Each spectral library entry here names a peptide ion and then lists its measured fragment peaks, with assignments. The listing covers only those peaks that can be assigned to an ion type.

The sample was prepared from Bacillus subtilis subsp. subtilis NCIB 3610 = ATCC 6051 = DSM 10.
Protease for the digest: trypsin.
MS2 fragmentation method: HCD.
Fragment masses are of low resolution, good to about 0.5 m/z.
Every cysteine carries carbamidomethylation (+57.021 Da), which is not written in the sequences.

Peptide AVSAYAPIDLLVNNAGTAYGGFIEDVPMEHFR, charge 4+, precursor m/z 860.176
240.06 20 "b_3-H2O+"
322.11 32 "y_2+"
459.08 28 "y_3+"
492.18 13 "b_5+"
563.06 24 "b_6+"
588.11 13 "y_4+"
816.36 100 "y_6+"
817.40 36 "y_6+ M+1"
915.29 29 "y_7+"
916.20 20 "y_7+ M+1"
1030.52 23 "y_8+"
1159.27 16 "y_9+"
Match confidence: 99%